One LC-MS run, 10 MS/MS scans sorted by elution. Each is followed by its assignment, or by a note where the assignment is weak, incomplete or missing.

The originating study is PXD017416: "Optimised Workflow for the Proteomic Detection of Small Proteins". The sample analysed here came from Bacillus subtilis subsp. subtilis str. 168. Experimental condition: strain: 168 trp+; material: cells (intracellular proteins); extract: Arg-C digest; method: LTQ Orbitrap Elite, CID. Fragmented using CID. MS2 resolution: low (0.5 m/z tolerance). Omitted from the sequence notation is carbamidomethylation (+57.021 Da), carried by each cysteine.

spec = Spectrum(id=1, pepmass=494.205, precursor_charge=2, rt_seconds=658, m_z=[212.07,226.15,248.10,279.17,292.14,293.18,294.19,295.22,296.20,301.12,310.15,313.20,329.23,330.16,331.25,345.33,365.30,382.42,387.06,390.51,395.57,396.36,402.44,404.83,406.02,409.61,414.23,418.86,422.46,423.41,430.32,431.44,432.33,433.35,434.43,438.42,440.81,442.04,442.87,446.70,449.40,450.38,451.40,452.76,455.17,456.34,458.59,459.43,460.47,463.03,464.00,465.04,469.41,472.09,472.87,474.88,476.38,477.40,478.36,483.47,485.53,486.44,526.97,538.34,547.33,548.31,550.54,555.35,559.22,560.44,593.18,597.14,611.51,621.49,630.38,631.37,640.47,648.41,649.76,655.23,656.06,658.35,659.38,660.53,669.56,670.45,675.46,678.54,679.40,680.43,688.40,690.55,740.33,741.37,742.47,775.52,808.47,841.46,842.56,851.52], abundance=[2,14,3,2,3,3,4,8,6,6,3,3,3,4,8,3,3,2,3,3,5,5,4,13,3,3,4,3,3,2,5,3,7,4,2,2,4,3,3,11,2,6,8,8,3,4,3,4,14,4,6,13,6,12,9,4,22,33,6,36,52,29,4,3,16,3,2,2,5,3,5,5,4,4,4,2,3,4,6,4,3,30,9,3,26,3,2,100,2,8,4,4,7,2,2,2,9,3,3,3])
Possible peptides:
* CSFCGKTQ | low
Fragment matches:
* 485.53 = precursor-H2O 2+
* 841.46 = b7

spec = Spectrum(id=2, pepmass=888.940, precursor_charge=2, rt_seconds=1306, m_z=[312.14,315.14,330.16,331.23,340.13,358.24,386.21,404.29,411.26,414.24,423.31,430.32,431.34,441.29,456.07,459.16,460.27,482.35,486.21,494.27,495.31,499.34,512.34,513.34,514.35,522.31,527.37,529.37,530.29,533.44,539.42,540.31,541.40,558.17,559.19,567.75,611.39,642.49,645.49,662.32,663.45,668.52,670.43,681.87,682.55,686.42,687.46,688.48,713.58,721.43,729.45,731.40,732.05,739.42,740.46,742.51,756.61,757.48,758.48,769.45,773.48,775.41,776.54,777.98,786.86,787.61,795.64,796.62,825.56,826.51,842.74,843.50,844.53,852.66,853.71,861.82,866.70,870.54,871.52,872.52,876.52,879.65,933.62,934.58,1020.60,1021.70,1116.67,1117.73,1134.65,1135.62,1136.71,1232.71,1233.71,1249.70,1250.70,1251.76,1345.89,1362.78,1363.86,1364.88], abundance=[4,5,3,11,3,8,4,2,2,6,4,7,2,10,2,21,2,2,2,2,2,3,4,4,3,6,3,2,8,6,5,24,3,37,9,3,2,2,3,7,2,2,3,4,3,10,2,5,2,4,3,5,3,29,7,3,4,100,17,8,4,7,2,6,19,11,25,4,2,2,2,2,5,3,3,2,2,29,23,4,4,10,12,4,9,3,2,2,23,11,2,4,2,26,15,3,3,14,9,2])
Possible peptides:
* ADQVIDNSGTLEETKR isolated at M+1 | high
Modifications: none; Molecular formula: C72H122N22O30; Share of listed intensity explained: 45%; Residues the ladder does not order: A1-D2, L11-E12, T14-R16
Fragment matches:
* 757.48 = y6-H2O
* 739.42 = b7-NH3
* 1249.70 = y11
* 795.64 = y14 2+
* 1134.65 = y10
* 1250.70 = y11 isotope
* 1362.78 = y12
* 933.62 = y8
* 1135.62 = y10 isotope
* 879.65 = precursor-H2O 2+
* 1363.86 = y12 isotope
* 1020.60 = y9
* 740.46 = b7-NH3 isotope
* 775.41 = y6
* 414.24 = b4
* 533.44 = y4
* 315.14 = b3
* 934.58 = y8 isotope
* 876.52 = y7
* 1232.71 = y11-NH3
* 1021.70 = y9 isotope
* 645.49 = y5-NH3
* 499.34 = a5
* 527.37 = b5
* 776.54 = y6 isotope
* 1233.71 = y11-NH3 isotope
* 1116.67 = y10-H2O
* 404.29 = y3
* 843.50 = b8
* 826.51 = b8-NH3
* 642.49 = b6

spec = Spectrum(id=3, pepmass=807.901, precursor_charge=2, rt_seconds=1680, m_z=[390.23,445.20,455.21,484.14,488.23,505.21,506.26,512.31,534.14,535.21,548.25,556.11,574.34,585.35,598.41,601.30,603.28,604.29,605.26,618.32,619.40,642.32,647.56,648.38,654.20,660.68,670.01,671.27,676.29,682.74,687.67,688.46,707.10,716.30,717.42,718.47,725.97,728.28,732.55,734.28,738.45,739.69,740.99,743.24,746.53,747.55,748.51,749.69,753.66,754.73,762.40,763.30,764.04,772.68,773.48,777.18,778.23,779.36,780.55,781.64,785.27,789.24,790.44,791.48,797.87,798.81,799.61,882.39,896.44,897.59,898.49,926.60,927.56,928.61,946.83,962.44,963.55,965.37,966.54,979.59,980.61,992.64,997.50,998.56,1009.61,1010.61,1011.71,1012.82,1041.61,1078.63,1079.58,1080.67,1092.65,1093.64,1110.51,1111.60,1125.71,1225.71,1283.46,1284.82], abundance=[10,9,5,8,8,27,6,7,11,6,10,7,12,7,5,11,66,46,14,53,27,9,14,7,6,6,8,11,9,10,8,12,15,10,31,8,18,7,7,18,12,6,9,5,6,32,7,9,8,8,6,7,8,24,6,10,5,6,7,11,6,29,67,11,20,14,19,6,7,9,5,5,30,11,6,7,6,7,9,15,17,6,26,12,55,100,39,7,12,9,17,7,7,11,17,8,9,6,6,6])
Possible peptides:
* TTENQNPLVLDKNE | very high
Modifications: none; Molecular formula: C67H111N19O27; Share of listed intensity explained: 28%; Peptide ends: one end was not made by the enzyme; Residues the ladder does not order: K12-E14
Fragment matches:
* 618.32 = y5
* 717.42 = y6
* 927.56 = y8
* 505.21 = y4
* 619.40 = y5 isotope
* 997.50 = b9
* 1110.51 = b10
* 707.10 = y12 2+
* 979.59 = b9-H2O
* 1041.61 = y9
* 998.56 = b9 isotope
* 574.34 = b5
* 928.61 = y8 isotope
* 601.30 = y5-NH3
* 1093.64 = b10-NH3
* 671.27 = b6-NH3
* 390.23 = y3
* 642.32 = y11 2+
* 718.47 = y6 isotope
* 1111.60 = b10 isotope
* 488.23 = y4-NH3
* 585.35 = y10 2+
* 1092.65 = b10-H2O
* 506.26 = y4 isotope
* 1225.71 = b11
* 785.27 = b7

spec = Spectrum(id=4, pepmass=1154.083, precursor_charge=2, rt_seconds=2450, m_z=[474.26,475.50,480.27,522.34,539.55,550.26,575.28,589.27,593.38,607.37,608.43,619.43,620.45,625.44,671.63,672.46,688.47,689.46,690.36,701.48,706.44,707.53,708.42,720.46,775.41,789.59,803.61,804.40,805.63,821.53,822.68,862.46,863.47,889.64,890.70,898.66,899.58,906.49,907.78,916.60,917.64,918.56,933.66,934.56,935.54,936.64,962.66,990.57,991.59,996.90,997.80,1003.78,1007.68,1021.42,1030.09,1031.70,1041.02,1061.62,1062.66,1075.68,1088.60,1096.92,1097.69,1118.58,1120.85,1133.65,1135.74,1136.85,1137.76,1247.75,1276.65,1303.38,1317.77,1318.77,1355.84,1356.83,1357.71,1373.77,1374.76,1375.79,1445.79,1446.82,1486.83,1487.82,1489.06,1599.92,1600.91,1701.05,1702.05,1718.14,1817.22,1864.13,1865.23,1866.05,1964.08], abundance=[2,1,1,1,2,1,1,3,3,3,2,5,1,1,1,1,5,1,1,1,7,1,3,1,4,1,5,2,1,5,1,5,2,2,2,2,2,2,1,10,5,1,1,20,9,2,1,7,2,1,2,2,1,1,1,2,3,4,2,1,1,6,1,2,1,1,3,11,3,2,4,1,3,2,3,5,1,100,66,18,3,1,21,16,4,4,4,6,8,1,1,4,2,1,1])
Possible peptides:
* DLSKYTLLPNTAGASTAEEAVR | very high
Modifications: none; Molecular formula: C99H163N27O36; Share of listed intensity explained: 59%; Peptide ends: one end was not made by the enzyme; Residues the ladder does not order: L2-K4, N10-T11, G13-A14, T16-R22
Fragment matches:
* 1373.77 = y14
* 1486.83 = y15
* 934.56 = b8
* 1487.82 = y15 isotope
* 916.60 = b8-H2O
* 935.54 = b8 isotope
* 1702.05 = y17 isotope
* 990.57 = y10
* 1701.05 = y17
* 1096.92 = y21 2+
* 1356.83 = b13-H2O
* 803.61 = b7-H2O
* 821.53 = b7
* 862.46 = y8
* 1599.92 = y16
* 1864.13 = y18
* 1600.91 = y16 isotope
* 1061.62 = y11
* 775.41 = y7
* 1276.65 = y13
* 607.37 = b5
* 1445.79 = b14
* 589.27 = b5-H2O
* 1355.84 = y14-H2O
* 708.42 = b6
* 1317.77 = b12
* 1865.23 = y18 isotope
* 991.59 = y10 isotope
* 906.49 = a8
* 1062.66 = y11 isotope
* 608.43 = b5 isotope
* 1318.77 = b12 isotope
* 863.47 = y8 isotope
* 822.68 = b7 isotope
* 1446.82 = b14 isotope

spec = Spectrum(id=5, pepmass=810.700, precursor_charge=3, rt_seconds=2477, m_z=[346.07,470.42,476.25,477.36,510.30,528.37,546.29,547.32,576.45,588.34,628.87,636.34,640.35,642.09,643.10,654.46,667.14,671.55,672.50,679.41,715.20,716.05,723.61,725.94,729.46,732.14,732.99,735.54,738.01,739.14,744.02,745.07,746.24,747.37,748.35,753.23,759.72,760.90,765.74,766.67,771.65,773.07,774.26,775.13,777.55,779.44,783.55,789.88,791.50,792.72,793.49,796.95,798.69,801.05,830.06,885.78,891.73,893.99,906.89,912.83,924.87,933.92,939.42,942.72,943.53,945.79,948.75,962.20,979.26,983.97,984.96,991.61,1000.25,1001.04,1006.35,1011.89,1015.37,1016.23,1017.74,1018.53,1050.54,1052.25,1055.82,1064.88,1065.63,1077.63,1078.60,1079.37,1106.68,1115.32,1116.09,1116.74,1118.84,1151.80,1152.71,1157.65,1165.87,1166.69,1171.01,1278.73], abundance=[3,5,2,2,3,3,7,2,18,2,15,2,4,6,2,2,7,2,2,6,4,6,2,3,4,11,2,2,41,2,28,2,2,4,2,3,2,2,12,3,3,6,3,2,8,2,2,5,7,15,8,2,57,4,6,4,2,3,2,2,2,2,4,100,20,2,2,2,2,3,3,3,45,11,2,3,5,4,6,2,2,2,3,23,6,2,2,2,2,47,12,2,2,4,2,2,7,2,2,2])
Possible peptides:
* VTTEDPQN(+0.98)DFMPDTGKIMAYR | low
* VTTEDPQ(+0.98)NDFMPDTGKIMAYR | low
Fragment matches, assuming the first:
* 942.72 = y16 2+
* 1115.32 = y19 2+
* 1000.25 = y17 2+
* 744.02 = y19 3+
* 1064.88 = y18 2+
* 576.45 = y10 2+
* 628.87 = y16 3+
* 546.29 = b5
* 773.07 = y13 2+
* 939.42 = y8
* 547.32 = b5 isotope

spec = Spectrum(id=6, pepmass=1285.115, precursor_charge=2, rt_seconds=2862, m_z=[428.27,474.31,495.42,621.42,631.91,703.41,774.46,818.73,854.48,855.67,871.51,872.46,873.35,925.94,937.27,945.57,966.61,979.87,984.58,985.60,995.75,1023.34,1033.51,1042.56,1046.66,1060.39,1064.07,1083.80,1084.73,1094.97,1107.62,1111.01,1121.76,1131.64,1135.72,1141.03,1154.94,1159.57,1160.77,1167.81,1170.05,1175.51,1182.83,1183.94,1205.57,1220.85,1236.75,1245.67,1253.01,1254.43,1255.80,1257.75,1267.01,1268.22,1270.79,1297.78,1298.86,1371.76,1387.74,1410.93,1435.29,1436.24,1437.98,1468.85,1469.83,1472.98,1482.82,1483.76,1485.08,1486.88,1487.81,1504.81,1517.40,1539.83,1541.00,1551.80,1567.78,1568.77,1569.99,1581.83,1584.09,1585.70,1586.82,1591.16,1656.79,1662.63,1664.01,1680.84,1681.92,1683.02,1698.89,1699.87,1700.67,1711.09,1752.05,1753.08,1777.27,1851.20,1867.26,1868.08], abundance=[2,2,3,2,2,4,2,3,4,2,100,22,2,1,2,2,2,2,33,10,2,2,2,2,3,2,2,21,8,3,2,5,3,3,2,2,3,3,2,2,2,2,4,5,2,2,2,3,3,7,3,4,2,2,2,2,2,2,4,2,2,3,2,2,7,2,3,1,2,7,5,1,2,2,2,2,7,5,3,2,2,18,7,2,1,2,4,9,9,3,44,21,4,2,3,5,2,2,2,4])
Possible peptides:
* IVDTNCDPDEIDVVIPANDDAIR | very high
Modifications: only the fixed ones; Molecular formula: C107H173N29O42S; Share of listed intensity explained: 66%; Peptide ends: one end was not made by the enzyme; Residues the ladder does not order: I1-D3, T4-D7, P8-E10, I11-D12, A17-D19, D20-R23
Fragment matches:
* 871.51 = y8
* 1698.89 = b15
* 984.58 = y9
* 872.46 = y8 isotope
* 1083.80 = y10
* 1699.87 = b15 isotope
* 1585.70 = b14
* 985.60 = y9 isotope
* 1680.84 = b15-H2O
* 1084.73 = y10 isotope
* 1486.88 = b13
* 1567.78 = b14-H2O
* 1586.82 = b14 isotope
* 1469.83 = b13-NH3
* 1487.81 = b13 isotope
* 1387.74 = b12
* 854.48 = y8-NH3
* 1182.83 = y11
* 1752.05 = y16
* 1159.57 = b10
* 1121.76 = y20 2+
* 1131.64 = a10
* 1410.93 = y13
* 774.46 = y7
* 966.61 = y9-H2O
* 474.31 = y4
* 855.67 = y8-NH3 isotope

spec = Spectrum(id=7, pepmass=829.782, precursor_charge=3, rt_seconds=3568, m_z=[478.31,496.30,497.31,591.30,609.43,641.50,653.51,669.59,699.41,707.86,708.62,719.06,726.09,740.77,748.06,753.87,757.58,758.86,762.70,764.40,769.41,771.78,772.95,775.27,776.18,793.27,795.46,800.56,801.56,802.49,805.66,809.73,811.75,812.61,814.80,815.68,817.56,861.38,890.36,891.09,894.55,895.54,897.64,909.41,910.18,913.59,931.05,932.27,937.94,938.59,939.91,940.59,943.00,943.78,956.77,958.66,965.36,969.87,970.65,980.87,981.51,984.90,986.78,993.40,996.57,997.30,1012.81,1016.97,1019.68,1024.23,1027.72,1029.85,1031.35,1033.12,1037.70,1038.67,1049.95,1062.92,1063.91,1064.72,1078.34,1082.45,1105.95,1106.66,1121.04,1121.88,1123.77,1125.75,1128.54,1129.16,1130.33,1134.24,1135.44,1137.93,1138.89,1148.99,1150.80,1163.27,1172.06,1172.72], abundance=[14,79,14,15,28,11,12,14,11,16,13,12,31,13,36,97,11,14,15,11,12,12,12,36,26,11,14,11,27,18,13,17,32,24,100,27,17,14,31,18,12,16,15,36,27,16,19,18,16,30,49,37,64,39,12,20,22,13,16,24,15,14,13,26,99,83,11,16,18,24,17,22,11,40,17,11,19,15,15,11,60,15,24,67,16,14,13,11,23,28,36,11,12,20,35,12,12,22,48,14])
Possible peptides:
* DIPVDITDQKVILVDDVLYTGR | very high
Modifications: none; Molecular formula: C111H183N27O37; Share of listed intensity explained: 26%; Peptide ends: one end was not made by the enzyme; Residues the ladder does not order: D1-I2, P3-I6, T7-K10, V11-I12, T20-R22
Fragment matches:
* 996.57 = b18 2+
* 753.87 = y20 3+
* 496.30 = y4
* 1078.34 = b19 2+
* 939.91 = b17 2+
* 1130.33 = y20 2+
* 890.36 = b16 2+
* 726.09 = b13 2+
* 938.59 = y8
* 609.43 = y5
* 1037.70 = y9
* 497.31 = y4 isotope
* 669.59 = b12 2+
* 1150.80 = y10
* 653.51 = b6
* 1125.75 = b10
* 1038.67 = y9 isotope

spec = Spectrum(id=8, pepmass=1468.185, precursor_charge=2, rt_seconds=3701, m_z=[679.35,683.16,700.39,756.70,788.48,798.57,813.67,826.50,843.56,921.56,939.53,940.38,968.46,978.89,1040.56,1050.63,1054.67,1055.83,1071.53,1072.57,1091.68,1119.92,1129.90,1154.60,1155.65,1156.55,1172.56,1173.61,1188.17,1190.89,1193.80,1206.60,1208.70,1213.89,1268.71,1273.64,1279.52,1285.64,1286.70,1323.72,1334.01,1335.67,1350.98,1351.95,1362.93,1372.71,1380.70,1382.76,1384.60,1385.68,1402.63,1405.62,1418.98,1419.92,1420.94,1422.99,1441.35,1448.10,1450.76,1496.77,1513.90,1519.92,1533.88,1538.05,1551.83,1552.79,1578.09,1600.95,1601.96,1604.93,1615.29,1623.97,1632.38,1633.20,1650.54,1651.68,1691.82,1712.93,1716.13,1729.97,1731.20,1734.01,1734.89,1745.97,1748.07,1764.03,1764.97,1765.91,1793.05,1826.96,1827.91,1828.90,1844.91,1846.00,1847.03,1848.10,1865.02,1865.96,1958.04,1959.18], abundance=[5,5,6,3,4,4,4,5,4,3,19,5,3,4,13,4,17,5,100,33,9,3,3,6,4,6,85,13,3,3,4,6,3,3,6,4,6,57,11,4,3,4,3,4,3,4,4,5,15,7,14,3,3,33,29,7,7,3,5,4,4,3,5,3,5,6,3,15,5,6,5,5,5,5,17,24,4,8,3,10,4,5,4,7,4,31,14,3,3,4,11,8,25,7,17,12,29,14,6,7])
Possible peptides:
* VLEAMGVDYIDESEVLTPADEEFHLN | very high
Modifications: none; Molecular formula: C129H195N29O47S; Share of listed intensity explained: 61%; Peptide ends: one end was not made by the enzyme; Residues the ladder does not order: V1-V7, D8-Y9, P18-D20, E21-N26
Fragment matches:
* 1071.53 = y9
* 1172.56 = y10
* 1285.64 = y11
* 1072.57 = y9 isotope
* 1764.03 = b16
* 1865.02 = b17
* 1844.91 = y16
* 1847.03 = b17-H2O
* 1600.95 = y14
* 1384.60 = y12
* 1865.96 = b17 isotope
* 1764.97 = b16 isotope
* 1173.61 = y10 isotope
* 1848.10 = b17-H2O isotope
* 1286.70 = y11 isotope
* 1827.91 = y16-NH3
* 1729.97 = y15
* 1091.68 = b10
* 1712.93 = y15-NH3
* 1828.90 = y16-NH3 isotope
* 1385.68 = y12 isotope
* 1959.18 = y17 isotope
* 1846.00 = y16 isotope
* 1745.97 = b16-H2O
* 1206.60 = b11
* 1268.71 = y11-NH3
* 1154.60 = y10-H2O
* 700.39 = b7
* 1958.04 = y17
* 1601.96 = y14 isotope
* 1533.88 = b14-H2O
* 1551.83 = b14
* 788.48 = y6
* 1513.90 = y13
* 1335.67 = b12
* 1496.77 = y13-NH3
* 1826.96 = y16-H2O

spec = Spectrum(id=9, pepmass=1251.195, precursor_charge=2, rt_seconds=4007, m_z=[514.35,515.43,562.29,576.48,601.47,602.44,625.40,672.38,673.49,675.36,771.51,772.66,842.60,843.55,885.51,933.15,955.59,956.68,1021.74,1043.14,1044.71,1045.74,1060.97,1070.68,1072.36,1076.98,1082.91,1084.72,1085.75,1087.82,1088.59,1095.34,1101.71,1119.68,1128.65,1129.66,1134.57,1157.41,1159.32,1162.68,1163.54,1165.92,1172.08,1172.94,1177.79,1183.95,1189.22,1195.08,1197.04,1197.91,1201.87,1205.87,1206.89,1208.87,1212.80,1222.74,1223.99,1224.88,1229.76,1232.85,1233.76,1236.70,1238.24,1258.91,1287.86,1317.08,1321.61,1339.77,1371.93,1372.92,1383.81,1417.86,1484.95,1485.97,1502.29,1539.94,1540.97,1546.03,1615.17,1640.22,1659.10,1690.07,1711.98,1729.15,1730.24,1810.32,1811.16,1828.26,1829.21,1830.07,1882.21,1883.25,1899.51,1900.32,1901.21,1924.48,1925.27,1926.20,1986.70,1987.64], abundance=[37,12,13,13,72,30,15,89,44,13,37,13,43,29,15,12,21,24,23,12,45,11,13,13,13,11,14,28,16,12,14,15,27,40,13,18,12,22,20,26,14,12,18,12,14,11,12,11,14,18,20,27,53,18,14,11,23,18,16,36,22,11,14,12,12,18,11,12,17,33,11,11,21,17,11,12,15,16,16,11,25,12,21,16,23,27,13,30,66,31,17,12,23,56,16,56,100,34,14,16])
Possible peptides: no reliable match

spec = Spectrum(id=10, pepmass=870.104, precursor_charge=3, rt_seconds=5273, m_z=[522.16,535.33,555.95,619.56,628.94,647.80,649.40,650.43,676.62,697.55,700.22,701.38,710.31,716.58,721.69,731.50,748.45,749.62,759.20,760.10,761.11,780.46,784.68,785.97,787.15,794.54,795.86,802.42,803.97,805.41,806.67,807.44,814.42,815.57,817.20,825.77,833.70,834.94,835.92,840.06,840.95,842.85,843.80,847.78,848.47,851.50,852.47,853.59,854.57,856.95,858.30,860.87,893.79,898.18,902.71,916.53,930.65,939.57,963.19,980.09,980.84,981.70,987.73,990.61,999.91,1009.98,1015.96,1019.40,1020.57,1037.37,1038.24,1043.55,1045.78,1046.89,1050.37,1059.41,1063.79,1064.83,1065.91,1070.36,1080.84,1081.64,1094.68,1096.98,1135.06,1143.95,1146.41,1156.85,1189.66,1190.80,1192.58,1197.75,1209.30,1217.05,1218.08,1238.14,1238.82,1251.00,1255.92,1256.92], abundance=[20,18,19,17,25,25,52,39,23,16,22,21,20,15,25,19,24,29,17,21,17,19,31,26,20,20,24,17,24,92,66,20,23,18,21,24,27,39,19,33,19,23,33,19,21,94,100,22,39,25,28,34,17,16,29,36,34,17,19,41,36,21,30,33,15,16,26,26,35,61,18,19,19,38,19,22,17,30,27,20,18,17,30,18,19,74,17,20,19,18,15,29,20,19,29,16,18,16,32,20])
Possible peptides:
* TELKNDENVLVFGEDVGVNGGVFR isolated at M+1 | low
* TELKNDENVLVFGEDVGVN(+0.98)GGVFR | very low
Fragment matches, assuming the first:
* 852.47 = b15 2+
* 805.41 = y8
* 1143.95 = b22 2+
* 1037.37 = b19 2+
* 649.40 = y6
* 980.09 = b18 2+
* 930.65 = b17 2+
* 1019.40 = y10
* 748.45 = y7
* 1043.55 = b9
* 535.33 = y5